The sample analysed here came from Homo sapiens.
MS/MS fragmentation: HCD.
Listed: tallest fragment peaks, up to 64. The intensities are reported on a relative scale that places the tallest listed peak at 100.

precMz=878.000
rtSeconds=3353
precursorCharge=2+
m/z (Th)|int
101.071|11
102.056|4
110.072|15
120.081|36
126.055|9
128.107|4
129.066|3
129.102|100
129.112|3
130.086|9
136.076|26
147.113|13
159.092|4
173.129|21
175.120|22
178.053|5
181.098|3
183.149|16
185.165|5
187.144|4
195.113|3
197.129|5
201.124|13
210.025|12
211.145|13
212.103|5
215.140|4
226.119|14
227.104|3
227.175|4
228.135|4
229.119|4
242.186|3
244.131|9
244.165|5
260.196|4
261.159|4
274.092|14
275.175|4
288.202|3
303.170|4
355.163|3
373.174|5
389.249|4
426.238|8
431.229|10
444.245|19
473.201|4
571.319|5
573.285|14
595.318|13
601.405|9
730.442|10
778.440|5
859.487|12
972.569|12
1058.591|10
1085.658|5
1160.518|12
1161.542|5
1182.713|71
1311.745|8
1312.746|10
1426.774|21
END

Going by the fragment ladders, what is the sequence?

Given a precursor m/z of 878.000 and a charge of 2+, the neutral mass equals 1753.985 Da.

y series, read from the C-terminus, beginning at water plus a proton (19.018):
y1 175.120: +156.102 = R
y2 288.202: +113.082 = L/I
y3 389.249: +101.047 = T
y5 601.405: +212.156 = tentatively L/I + V, order unknown
y6 730.442: +129.037 = E
y7 859.487: +129.045 = E
y8 972.569: +113.082 = L/I
y9 1085.658: +113.089 = L/I
y10 1182.713: +97.055 = P
y11 1311.745: +129.032 = E
y12 1426.774: +115.029 = D
Final y -> MH+: 328.22 = a stretch of undetermined residues

b fragments, read from the N-terminus, starting with one proton (1.007):
b2 201.124: +200.117 = tentatively L/I + S, or T + V, order unknown
b4 444.245: +243.121 = tentatively D + K, or R + S, order unknown
b5 573.285: +129.040 = E

The complement of y 1426.774 lies 128.10 from b 201.124: K

The steps fix <gap 200.117>KDEPLLEE<gap 212.156>TLR, where a mass stands for residues that they leave open. L is written for L/I.

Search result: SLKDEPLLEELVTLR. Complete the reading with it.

200.117 Da is SL, whose residues add up to 200.116.
212.156 Da is LV, whose residues add up to 212.152.
Whole peptide: calculated 1753.983 Da, measured 1753.985.

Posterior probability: 0.99
Assignments: 175.120: y1 +R; 288.202: y2 +L; 389.249: y3 +T; 601.405: y5 +LV; 730.442: y6 +E; 859.487: y7 +E; 972.569: y8 +L; 1085.658: y9 +L; 1182.713: y10 +P; 1311.745: y11 +E; 1426.774: y12 +D; 201.124: b2 +SL; 444.245: b4 +KD; 573.285: b5 +E; 426.238: b4-18; 173.129: a2; 355.163: internal-KDE-18; 373.174: internal-KDE; 102.056: imm(E); 129.112: imm(R); 1312.746: y11 M+1